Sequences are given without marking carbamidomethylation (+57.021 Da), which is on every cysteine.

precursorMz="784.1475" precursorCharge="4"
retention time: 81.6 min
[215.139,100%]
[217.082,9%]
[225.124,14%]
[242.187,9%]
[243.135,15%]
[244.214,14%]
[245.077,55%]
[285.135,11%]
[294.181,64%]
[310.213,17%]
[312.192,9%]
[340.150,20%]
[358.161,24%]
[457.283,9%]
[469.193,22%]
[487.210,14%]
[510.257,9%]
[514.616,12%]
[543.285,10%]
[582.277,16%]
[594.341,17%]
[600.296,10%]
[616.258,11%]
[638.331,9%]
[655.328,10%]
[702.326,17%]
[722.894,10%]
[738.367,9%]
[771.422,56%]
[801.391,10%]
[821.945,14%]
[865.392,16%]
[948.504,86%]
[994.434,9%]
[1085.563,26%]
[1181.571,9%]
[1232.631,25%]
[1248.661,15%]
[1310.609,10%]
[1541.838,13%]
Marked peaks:
  294.181 y2
  510.257 y4
  738.367 y6
  948.504 y8
  1085.563 y9
  543.285 y9++
  1232.631 y10
  722.894 y12++
  1541.838 y13
  771.422 y13++
  514.616 y13+++
  821.945 y14++
  243.135 b2
  358.161 b3
  225.124 b2-H2O
  340.150 b3-H2O
  469.193 b4-H2O
  582.277 b5-H2O
  1181.571 b10-H2O
  1310.609 b11-H2O
  215.139 a2
  217.082 internal TD
  242.187 internal LK
  245.077 internal DE
  285.135 internal FH
  310.213 internal PLV
  312.192 internal TPL
  457.283 internal PLVF
  594.341 internal PLVFH
  655.328 internal PIEVTD
Candidates, best first: {"EIDEILKENDEYTPLVFHPIEVTDFK": "99%"}
Calculated monoisotopic mass: 3132.5543 Da
Error: +2.1 ppm
Bonds covered: 11 of 25
Protein match: Translation initiation factor beta propellor-like domain-containing protein (EHI_189410, C4M4M5)
Species: Entamoeba histolytica

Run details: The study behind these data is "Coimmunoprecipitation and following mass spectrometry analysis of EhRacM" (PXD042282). Biological source: Entamoeba histolytica HM-1:IMSS. Protein cleavage by trypsin. Note that the instrument was Orbitrap Fusion Lumos.